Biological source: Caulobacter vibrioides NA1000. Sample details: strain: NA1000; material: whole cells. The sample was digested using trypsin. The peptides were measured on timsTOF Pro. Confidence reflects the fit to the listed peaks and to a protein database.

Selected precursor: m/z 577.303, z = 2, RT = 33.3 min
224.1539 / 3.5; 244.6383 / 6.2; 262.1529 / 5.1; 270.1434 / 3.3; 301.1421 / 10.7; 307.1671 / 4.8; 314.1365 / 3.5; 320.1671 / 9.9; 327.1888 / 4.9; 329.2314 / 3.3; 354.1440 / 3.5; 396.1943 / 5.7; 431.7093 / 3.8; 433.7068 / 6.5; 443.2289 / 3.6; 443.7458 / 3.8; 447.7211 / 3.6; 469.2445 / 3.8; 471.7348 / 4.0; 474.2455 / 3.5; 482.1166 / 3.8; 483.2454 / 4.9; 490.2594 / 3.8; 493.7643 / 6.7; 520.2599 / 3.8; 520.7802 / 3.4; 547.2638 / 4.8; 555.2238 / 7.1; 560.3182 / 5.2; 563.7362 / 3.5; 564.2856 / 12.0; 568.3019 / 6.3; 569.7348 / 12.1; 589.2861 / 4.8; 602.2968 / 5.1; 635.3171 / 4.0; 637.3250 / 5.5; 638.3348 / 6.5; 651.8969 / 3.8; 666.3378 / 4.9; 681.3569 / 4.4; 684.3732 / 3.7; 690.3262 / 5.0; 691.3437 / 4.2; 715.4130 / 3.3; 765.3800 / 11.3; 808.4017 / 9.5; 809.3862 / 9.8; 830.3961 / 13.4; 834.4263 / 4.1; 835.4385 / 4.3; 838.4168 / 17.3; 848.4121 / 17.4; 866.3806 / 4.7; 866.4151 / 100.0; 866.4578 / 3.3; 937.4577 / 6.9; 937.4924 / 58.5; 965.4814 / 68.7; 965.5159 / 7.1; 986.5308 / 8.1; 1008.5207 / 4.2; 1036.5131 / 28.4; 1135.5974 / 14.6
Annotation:
320.1671,b2
396.1943,b7-H2O 2+
433.7068,b8 2+
474.2455,b9-H2O 2+
483.2454,b9 2+
547.2638,b4-NH3
564.2856,b4
568.3019,p-H2O 2+
690.3262,b6-H2O
809.3862,b7
834.4263,y9
838.4168,a8
848.4121,b8-H2O
866.4151,b8
965.4814,b9
1008.5207,a10
1036.5131,b10
Possible peptides:
1) YRPFGSTGVAV (confident)
Formula: C53H80N14O15
Calculated mass: 1152.5928 Da
Bond coverage: 6 of 10
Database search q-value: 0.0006
Order not fixed by the main ion series: Y1-R2, P3-F4, G5-T7